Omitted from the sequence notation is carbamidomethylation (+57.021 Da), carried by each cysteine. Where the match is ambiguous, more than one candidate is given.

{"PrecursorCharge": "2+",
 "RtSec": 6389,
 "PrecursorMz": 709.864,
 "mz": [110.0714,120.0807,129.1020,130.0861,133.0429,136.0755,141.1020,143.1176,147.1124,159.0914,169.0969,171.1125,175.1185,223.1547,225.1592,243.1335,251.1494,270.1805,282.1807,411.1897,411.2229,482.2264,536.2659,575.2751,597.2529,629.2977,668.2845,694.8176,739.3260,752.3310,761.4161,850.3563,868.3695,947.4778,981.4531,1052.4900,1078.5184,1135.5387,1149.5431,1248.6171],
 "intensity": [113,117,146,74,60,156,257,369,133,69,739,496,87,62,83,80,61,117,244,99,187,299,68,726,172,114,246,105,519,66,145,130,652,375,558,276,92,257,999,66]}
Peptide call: GLVPAIEAADAM[Dioxidation]TK (probable)
Theoretical neutral mass: 1417.7123 Da
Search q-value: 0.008
Order not shown by the fragments: G1-L2, M12-T13
Assigned peaks: y(11) (1149.5431); int PA (169.0969); y(11)++ (575.2751); y(8) (868.3695); y(9) (981.4531); y(7) (739.3260); b(2) (171.1125); a(2) (143.1176); y(4) (482.2264); y(10) (1052.4900); int PA-CO (141.1020); y(6) (668.2845); int PAI (282.1807); int PAIE (411.2229); y(5) (597.2529); y(1)-H2O (129.1020); y(1) (147.1124); y(8)-H2O (850.3563); b(3) (270.1805); y(3) (411.1897); int IE (243.1335); y(1)-NH3 (130.0861); y(12) (1248.6171)

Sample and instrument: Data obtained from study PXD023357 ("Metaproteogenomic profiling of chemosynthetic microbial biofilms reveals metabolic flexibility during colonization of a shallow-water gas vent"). Experimental condition: organism: microbial mat metagenome (Epsilon- and Gammaproteobacteria); material: filamentous microbial biofilm; setting: shallow-water marine gas vent, about 3 m depth; extract: total protein, Laemmli buffer and urea, in-gel trypsin digest; method: label-free nanoLC-MS/MS, C18, Q Exactive HF, data-dependent acquisition. Protease: trypsin.